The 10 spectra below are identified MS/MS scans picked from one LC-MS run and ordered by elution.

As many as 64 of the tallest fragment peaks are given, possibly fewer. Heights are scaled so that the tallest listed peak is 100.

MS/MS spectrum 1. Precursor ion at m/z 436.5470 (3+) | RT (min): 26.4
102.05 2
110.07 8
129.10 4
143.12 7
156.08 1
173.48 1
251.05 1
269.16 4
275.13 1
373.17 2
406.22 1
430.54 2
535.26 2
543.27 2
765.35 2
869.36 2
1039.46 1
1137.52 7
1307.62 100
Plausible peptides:
1. GIKEDTEEHHL (confidence 99%)
Fragment ions:
* 1307.62 = parent
* 110.07 = immonium H
* 1137.52 = y9
* 143.12 = a2
* 269.16 = y2
* 535.26 = y4
* 102.05 = immonium E
* 765.35 = y6
* 373.17 = KED internal
* 430.54 = parent-H2O+++
* 543.27 = b5
* 1039.46 = b9
* 406.22 = y3

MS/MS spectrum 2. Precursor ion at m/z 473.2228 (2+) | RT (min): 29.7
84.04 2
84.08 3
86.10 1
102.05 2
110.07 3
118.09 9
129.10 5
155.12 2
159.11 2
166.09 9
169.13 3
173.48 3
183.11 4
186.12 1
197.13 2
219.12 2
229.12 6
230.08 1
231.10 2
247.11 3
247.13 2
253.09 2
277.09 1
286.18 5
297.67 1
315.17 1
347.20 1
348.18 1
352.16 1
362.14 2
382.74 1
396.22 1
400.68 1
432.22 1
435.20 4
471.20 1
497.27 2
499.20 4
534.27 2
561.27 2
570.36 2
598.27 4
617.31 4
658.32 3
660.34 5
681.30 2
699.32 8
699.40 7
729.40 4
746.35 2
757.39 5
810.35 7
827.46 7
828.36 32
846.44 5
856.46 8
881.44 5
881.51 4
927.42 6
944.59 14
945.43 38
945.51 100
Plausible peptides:
1. M[+15.9949]VDHVTEV (confidence 99%)
Fragment ions:
* 945.43 = parent
* 828.36 = b7
* 118.09 = y1
* 699.32 = b6
* 810.35 = b7-H2O
* 229.12 = y2-H2O
* 183.11 = b2-CH4SO
* 598.27 = b5
* 435.20 = b4-CH4SO
* 499.20 = b4
* 110.07 = immonium H
* 247.11 = b2
* 102.05 = immonium E
* 681.30 = b6-H2O
* 247.13 = y2
* 219.12 = a2
* 84.04 = immonium E-H2O
* 534.27 = b5-CH4SO
* 362.14 = b3
* 471.20 = a4
* 348.18 = y3
* 352.16 = VDH internal

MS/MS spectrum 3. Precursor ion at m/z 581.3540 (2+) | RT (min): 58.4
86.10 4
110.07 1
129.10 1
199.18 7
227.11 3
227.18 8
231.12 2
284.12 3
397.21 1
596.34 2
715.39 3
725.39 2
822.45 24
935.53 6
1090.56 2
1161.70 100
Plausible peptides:
1. LLLPGELAKHA (confidence 90%)
Fragment ions:
* 1161.70 = parent
* 822.45 = y8
* 227.18 = b2
* 199.18 = a2
* 935.53 = y9
* 86.10 = immonium L/I
* 227.11 = y2
* 284.12 = PGE internal
* 725.39 = y7
* 596.34 = PGELAK internal
* 397.21 = LPGE internal
* 110.07 = immonium H

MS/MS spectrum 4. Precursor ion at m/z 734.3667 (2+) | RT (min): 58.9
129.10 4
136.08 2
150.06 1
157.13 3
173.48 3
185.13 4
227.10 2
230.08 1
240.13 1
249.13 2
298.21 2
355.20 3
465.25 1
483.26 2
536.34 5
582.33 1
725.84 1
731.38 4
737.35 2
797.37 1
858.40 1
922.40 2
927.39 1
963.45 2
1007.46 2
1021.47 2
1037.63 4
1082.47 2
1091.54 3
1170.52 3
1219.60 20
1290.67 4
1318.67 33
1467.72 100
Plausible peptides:
1. ALIYM[+15.9949]EPEKQVM (confidence 99%)
Fragment ions:
* 1467.72 = parent
* 1318.67 = b11
* 1219.60 = b10
* 731.38 = y6
* 1290.67 = a11
* 185.13 = b2
* 1170.52 = y9
* 355.20 = PEK internal
* 157.13 = a2
* 1091.54 = b9
* 737.35 = b6
* 136.08 = immonium Y
* 963.45 = b8
* 249.13 = y2
* 298.21 = b3
* 1007.46 = y8
* 483.26 = PEKQ internal
* 150.06 = y1
* 582.33 = PEKQV internal

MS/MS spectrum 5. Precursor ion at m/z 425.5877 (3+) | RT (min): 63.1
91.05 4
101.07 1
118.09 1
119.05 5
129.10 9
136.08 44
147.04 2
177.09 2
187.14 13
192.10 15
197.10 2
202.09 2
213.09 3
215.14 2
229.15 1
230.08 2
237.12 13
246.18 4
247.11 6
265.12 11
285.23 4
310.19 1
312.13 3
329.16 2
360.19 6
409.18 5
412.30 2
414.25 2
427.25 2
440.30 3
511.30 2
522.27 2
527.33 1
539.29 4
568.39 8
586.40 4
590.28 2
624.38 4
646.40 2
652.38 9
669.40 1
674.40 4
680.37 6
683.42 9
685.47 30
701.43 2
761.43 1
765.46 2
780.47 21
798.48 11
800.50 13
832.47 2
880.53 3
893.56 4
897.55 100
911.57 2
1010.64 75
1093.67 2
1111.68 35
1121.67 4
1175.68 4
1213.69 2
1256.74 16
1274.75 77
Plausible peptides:
1. YTLPDGRIIKV (confidence 99%)
Fragment ions:
* 897.55 = y8
* 1274.75 = parent
* 1010.64 = y9
* 136.08 = immonium Y
* 1111.68 = y10
* 685.47 = y6
* 187.14 = TL-CO internal
* 800.50 = y7
* 237.12 = a2
* 265.12 = b2
* 652.38 = PDGRII internal
* 247.11 = b2-H2O
* 360.19 = b3-H2O
* 539.29 = PDGRI internal
* 246.18 = y2
* 880.53 = y8-NH3
* 213.09 = PD internal
* 440.30 = GRII internal
* 590.28 = b5
* 215.14 = TL internal
* 1093.67 = y10-H2O
* 329.16 = DGR internal
* 118.09 = y1
* 229.15 = y2-NH3

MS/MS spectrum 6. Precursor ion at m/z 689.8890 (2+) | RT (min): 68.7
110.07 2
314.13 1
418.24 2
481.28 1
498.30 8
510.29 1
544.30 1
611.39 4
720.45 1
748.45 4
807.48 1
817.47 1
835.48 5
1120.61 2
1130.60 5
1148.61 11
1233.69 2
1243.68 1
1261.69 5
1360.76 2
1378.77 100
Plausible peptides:
1. RLIDLHSPSEIV (confidence 99%)
Fragment ions:
* 1378.77 = parent
* 1148.61 = b10
* 498.30 = b4
* 835.48 = b7
* 1130.60 = b10-H2O
* 1261.69 = b11
* 748.45 = b6
* 611.39 = b5
* 1233.69 = a11
* 1120.61 = a10
* 110.07 = immonium H
* 418.24 = b7++
* 720.45 = a6
* 314.13 = PSE internal
* 481.28 = b4-NH3
* 1243.68 = b11-H2O
* 817.47 = b7-H2O
* 807.48 = a7
* 510.29 = b9++
* 544.30 = y5

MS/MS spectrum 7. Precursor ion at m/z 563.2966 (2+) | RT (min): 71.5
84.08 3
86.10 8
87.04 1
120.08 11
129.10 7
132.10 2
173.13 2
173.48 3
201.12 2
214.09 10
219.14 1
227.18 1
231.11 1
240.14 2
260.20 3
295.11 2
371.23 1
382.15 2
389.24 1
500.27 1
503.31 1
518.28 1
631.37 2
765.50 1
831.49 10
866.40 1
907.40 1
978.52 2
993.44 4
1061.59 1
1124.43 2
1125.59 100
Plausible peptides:
1. FM[+15.9949]SLLEEKL (confidence 99%)
Fragment ions:
* 1125.59 = parent
* 120.08 = immonium F
* 831.49 = y7
* 86.10 = immonium L/I
* 84.08 = immonium K-NH3
* 260.20 = y2
* 295.11 = b2
* 382.15 = b3
* 132.10 = y1
* 631.37 = y5
* 978.52 = y8
* 500.27 = y4-H2O
* 389.24 = y3
* 518.28 = y4
* 231.11 = b2-CH4SO
* 866.40 = b7
* 371.23 = y3-H2O

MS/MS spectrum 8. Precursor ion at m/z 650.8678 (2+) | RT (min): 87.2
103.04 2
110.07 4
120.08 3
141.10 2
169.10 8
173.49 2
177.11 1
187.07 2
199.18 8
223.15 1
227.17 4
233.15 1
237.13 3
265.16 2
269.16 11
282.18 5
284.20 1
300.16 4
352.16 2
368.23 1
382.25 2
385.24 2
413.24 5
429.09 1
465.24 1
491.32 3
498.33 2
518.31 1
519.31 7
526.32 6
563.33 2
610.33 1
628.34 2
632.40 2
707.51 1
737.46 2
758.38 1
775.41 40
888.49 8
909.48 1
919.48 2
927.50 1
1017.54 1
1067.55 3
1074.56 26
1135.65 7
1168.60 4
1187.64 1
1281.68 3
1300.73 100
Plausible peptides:
1. LLGEIPDRLQF (confidence 99%)
Fragment ions:
* 1300.73 = parent
* 775.41 = y6
* 1074.56 = y9
* 888.49 = y7
* 199.18 = a2
* 1135.65 = b10
* 526.32 = b5
* 413.24 = b4
* 300.16 = LGE internal
* 227.17 = b2
* 120.08 = immonium F
* 563.33 = y4
* 385.24 = a4
* 498.33 = a5
* 1187.64 = y10
* 1017.54 = y8
* 610.33 = PDRLQ internal
* 284.20 = b3
* 758.38 = y6-NH3

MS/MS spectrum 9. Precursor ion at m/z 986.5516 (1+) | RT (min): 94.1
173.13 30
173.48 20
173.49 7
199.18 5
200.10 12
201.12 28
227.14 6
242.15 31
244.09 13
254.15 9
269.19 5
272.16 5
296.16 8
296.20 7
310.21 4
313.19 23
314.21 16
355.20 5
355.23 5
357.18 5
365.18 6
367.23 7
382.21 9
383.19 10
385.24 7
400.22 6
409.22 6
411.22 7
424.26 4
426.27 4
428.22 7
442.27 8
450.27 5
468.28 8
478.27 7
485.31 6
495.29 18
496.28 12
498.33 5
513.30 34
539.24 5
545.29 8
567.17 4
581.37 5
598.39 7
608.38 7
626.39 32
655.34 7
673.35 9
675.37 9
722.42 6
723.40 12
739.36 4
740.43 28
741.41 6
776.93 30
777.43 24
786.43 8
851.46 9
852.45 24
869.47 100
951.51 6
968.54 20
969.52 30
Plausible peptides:
1. SLLQALNEV (confidence 99%)
Fragment ions:
* 869.47 = b8
* 513.30 = b5
* 626.39 = b6
* 242.15 = LQ internal
* 969.52 = parent-NH3
* 173.13 = a2
* 201.12 = b2
* 740.43 = b7
* 852.45 = b8-NH3
* 313.19 = LQA internal
* 968.54 = parent-H2O
* 495.29 = b5-H2O
* 314.21 = b3
* 244.09 = NE internal
* 496.28 = b5-NH3
* 200.10 = QA internal
* 723.40 = b7-NH3
* 851.46 = b8-H2O
* 673.35 = y6
* 442.27 = b4
* 786.43 = y7
* 545.29 = y5
* 608.38 = b6-H2O
* 428.22 = ALNE internal
* 598.39 = a6
* 655.34 = y6-H2O
* 485.31 = a5
* 722.42 = b7-H2O
* 355.23 = LLQ internal
* 357.18 = LNE internal
* 426.27 = LLQA internal
* 424.26 = b4-H2O

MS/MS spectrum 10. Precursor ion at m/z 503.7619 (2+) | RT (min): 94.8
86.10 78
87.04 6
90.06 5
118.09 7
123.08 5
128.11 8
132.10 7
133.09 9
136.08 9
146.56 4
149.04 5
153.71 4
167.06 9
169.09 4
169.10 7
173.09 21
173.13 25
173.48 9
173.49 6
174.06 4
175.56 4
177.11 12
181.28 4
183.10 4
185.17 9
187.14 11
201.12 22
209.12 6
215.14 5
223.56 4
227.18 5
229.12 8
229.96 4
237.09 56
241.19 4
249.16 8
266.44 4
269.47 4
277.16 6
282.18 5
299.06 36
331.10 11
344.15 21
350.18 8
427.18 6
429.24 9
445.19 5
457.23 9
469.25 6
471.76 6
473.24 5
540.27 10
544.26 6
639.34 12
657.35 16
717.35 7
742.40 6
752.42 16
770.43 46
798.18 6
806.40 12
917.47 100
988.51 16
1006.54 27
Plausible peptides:
1. VTLDDLIM[+15.9949]A (confidence 95%)
Fragment ions:
* 917.47 = b8
* 86.10 = immonium L/I
* 237.09 = y2
* 770.43 = b7
* 173.13 = a2
* 201.12 = b2
* 173.09 = y2-CH4SO
* 344.15 = LDD internal
* 752.42 = b7-H2O
* 657.35 = b6
* 806.40 = y7
* 639.34 = b6-H2O
* 187.14 = TL-CO internal
* 429.24 = b4
* 457.23 = LDDL internal
* 229.12 = LD internal
* 350.18 = y3
* 742.40 = y7-CH4SO
* 544.26 = b5
* 471.76 = parent-CH4SO++
* 90.06 = y1
* 215.14 = TL internal
* 227.18 = LI internal
* 445.19 = TLDD internal

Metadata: Sample species: Homo sapiens. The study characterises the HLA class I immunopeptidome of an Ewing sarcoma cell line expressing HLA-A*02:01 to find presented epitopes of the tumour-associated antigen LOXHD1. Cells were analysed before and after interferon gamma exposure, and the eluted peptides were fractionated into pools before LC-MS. The sample: run type: fraction series; strain: SK-N-MC expressing HLA-A*02:01; material: cells; health: Ewing sarcoma; treatment: untreated; extract: HLA class I peptides (bb7.2 immunoprecipitation); fraction: 3. Measurement was carried out with no protease digestion. MS used: Orbitrap Fusion.